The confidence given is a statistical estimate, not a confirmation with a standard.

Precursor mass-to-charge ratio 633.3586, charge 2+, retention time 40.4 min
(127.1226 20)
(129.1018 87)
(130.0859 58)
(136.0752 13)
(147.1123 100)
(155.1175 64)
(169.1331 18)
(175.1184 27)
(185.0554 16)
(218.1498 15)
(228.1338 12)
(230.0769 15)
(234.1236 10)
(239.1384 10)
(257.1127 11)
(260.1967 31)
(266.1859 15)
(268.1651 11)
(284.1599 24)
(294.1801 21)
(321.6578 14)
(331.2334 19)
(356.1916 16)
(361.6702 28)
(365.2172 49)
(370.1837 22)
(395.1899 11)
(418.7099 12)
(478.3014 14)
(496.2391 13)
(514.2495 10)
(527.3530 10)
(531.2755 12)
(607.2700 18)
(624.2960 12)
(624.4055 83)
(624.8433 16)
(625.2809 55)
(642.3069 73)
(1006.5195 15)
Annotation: y1 +K (147.11) | y2 +L (260.20) | y3 +A (331.23) | y5 +PV (527.35) | y6 +P (624.41) | b1 +(+26)-K (155.12) | b2 +E (284.16) | b4 +ET (514.25) | b5 +Q (642.31) | b5^2 (321.66) | b6^2 +P (370.18) | b7^2 +P (418.71) | b9 +VA (1006.52) | y1-H2O (129.10) | y1-NH3 (130.09) | b3-H2O (395.19) | b4-H2O (496.24) | b5-H2O (624.30) | b5-NH3 (625.28) | b6-NH3^2 (361.67) | a1 (127.12) | precursor-NH3^2 (624.84) | internal PVA (268.17) | internal PPV (294.18) | internal PPVA (365.22) | internal PPVAL (478.30)
Candidate peptides: {"(+26)-KEETQPPVALK": "highly likely"}
Mods: an acetaldehyde adduct on the N-terminus
Backbone bonds with an ion: 9 of 10
Stretches of unproven order: E3-T4

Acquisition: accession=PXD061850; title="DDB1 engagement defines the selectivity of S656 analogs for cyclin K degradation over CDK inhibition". Material from Homo sapiens was analysed. Proteins were cut into peptides with trypsin. How were the spectra acquired? On Q Exactive HF, using HCD.